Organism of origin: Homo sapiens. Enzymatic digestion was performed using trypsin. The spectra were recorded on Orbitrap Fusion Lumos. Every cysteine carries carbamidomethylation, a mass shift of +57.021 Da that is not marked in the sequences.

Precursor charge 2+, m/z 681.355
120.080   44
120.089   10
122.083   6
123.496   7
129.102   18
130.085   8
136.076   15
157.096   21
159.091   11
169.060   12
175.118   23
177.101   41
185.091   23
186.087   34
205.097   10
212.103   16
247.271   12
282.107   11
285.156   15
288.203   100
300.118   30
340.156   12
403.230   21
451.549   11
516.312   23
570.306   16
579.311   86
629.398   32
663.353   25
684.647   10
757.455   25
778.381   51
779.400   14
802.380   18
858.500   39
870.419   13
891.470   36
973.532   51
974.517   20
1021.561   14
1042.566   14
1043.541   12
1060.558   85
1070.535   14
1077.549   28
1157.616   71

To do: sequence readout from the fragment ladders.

The precursor at m/z 681.355 with charge 2+ has a neutral mass of 1360.695 Da.

y ladder (C-terminus first), start = water + proton (19.018):
y1 175.118: +156.100 = R
y2 288.203: +113.085 = L/I
y3 403.230: +115.027 = D
y4 516.312: +113.082 = L/I
y5 629.398: +113.086 = L/I
y6 757.455: +128.057 = Q
y7 858.500: +101.045 = T
y8 973.532: +115.032 = D
y9 1060.558: +87.026 = S
y10 1157.616: +97.058 = P
Step from the last y ion to MH+: 204.09 = maybe F + G; order not shown

These steps get as far as <204.09>PSDTQLLDLR, leaving the gaps open. Read L as L or I.

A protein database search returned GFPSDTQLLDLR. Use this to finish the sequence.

- GF: calculated 204.090, observed 204.09
Whole peptide: calculated 1360.699 Da, measured 1360.695.

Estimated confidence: 99%
Fragment matches: [(120.080, "immonium F"), (157.096, "int(PS-28)"), (175.118, "y1"), (177.101, "a2"), (185.091, "int(PS)"), (205.097, "b2"), (282.107, "int(PSD-18)"), (288.203, "y2"), (300.118, "int(PSD)"), (403.230, "y3"), (516.312, "y4"), (570.306, "y10-18^2"), (579.311, "y10^2"), (629.398, "y5"), (757.455, "y6"), (858.500, "y7"), (973.532, "y8"), (1043.541, "y9-17"), (1060.558, "y9"), (1157.616, "y10")]